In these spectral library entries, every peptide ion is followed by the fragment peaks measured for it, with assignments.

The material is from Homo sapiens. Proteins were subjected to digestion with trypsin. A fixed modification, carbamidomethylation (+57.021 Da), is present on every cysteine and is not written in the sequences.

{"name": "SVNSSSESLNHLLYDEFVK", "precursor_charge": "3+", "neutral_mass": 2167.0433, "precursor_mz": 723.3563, "Mz": [301.152, 343.163, 343.787, 393.248, 404.681, 442.201, 489.736, 493.440, 514.781, 541.238, 575.265, 582.312, 631.958, 649.649, 650.295, 655.985, 661.652, 680.957, 711.678, 718.350, 739.378, 772.038, 800.383, 803.911, 847.427, 847.929, 890.940, 914.472, 926.435, 927.437, 934.458, 939.955, 973.962, 977.464, 982.472, 982.961, 983.466, 984.485, 991.480, 1070.496], "height": [11.1, 6.2, 4.9, 7.1, 4.6, 4.8, 4.9, 4.6, 5.8, 4.9, 4.3, 4.5, 4.9, 6.8, 5.1, 5.5, 21.3, 4.4, 9.8, 5.4, 6.6, 6.7, 4.6, 5.4, 11.0, 16.3, 18.8, 5.9, 4.7, 6.4, 20.6, 6.0, 5.7, 6.2, 19.1, 12.8, 21.7, 8.5, 100.0, 5.8], "ann": ["b(3)", "", "", "y(3)", "", "", "", "", "", "", "", "y(9)^2", "", "", "", "", "", "", "", "", "", "", "y(6)", "y(13)^2", "y(14)^2", "y(14)^2+i", "y(15)^2", "", "", "", "y(16)^2", "", "", "", "y(17)-H2O^2", "y(17)-NH3^2", "y(17)-NH3^2+i", "", "y(17)^2", ""]}
Probability correct: 99%